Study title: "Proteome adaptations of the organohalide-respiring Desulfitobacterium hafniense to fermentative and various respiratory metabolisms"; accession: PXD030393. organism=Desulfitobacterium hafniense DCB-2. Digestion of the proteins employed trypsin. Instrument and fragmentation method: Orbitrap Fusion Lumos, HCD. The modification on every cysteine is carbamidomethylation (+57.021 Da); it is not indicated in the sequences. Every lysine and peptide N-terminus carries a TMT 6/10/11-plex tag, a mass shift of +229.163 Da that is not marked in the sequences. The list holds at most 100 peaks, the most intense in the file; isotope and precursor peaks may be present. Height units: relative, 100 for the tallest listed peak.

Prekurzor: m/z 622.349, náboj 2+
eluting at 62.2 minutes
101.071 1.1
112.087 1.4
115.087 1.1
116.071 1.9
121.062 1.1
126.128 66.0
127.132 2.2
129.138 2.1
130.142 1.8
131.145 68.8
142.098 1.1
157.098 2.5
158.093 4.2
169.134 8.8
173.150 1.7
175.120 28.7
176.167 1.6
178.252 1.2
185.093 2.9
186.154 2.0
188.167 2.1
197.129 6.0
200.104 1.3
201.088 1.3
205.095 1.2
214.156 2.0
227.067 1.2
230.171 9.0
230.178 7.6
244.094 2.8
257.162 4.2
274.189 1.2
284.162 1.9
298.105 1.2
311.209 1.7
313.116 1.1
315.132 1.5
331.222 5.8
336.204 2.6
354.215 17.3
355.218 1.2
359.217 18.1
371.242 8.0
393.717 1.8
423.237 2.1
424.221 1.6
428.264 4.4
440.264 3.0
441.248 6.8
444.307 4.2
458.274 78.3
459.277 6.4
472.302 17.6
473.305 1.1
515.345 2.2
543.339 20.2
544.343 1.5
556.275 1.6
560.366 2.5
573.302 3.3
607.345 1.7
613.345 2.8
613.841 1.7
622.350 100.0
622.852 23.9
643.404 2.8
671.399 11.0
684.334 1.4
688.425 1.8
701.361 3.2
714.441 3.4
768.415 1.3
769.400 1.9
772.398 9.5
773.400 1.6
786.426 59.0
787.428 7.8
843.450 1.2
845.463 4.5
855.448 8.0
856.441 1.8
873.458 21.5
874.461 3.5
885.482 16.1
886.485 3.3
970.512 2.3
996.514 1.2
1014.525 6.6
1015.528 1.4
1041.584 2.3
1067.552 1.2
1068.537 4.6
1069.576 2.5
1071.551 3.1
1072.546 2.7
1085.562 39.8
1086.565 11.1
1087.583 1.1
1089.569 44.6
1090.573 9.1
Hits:
- ELAQDSPVR | 99%
Modifications: only the fixed ones
Monoisotopic mass: 1242.6771 Da
Bond coverage: 8 of 8
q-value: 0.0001
Source protein: Uroporphyrinogen decarboxylase (URO-D) domain-containing protein (Dhaf_0721, B8FVZ9)
Position in protein: 136-144
Species: Desulfitobacterium hafniense
Measured neutral mass: 1242.683 Da
Order not fixed by the main ion series: none
Assigned peaks: 175.120: y1, 274.189: y2, 371.242: y3, 458.274: y4, 573.302: y5, 701.361: y6, 772.398: y7, 885.482: y8, 359.217: b1, 472.302: b2, 543.339: b3, 671.399: b4, 786.426: b5, 873.458: b6, 970.512: b7, 1069.576: b8, 158.093: y1-NH3, 257.162: y2-NH3, 354.215: y3-NH3, 440.264: y4-H2O, 441.248: y4-NH3, 556.275: y5-NH3, 684.334: y6-NH3, 768.415: b5-H2O, 769.400: b5-NH3, 855.448: b6-H2O, 331.222: a1, 444.307: a2, 515.345: a3, 643.404: a4, 845.463: a6, 1041.584: a8, 613.345: p-H2O^2, 622.350: p^2, 157.098: int(SP-CO), 169.134: int(PV-CO), 185.093: int(SP), 197.129: int(PV), 200.104: int(AQ), 244.094: int(QD), 284.162: int(SPV), 315.132: int(AQD), 101.071: Q immonium, 112.087: R-NH3 immonium, 230.171: cleaved tag, 126.128: reporter, 127.132: reporter, 129.138: reporter, 130.142: reporter, 131.145: reporter, 355.218: y3-NH3+i, 459.277: y4+i, 473.305: b2+i, 544.343: b3+i, 613.841: p-H2O^2+i, 622.852: p^2+i, 773.400: y7+i, 787.428: b5+i, 874.461: b6+i, 886.485: y8+i